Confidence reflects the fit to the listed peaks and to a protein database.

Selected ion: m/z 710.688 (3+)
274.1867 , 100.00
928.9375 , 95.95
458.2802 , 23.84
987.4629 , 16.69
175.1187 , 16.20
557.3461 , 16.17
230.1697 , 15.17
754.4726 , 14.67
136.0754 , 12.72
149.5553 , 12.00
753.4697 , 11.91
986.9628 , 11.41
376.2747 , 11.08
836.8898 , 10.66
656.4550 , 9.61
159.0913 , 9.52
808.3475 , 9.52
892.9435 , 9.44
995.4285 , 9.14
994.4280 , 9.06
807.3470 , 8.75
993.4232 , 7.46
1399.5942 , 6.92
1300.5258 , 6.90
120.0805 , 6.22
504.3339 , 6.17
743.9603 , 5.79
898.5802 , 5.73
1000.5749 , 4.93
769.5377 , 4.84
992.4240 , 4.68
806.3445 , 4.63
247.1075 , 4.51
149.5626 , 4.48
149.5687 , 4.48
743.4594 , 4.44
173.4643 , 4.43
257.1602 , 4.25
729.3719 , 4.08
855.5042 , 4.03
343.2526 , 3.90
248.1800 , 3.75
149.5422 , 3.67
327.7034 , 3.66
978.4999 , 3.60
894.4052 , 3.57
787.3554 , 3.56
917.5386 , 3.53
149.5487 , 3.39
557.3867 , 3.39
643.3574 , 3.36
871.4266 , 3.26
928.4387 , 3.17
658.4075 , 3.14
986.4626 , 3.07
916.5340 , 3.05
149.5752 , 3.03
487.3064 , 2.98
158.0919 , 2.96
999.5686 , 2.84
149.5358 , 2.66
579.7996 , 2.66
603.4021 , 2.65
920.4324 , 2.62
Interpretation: none found
Precursor neutral mass: 2129.042 Da

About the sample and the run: The sample was obtained from Thermochaetoides thermophila. Sample details: strain: CGMCC 3.17990; material: mycelium; medium: CCM medium; time: 3 days growth; temperature: 30, 50 and 55 °C mixed in one TMT set; fraction: 2. The proteins underwent trypsin digestion. The instrument was Q Exactive Plus, and the fragmentation method was HCD.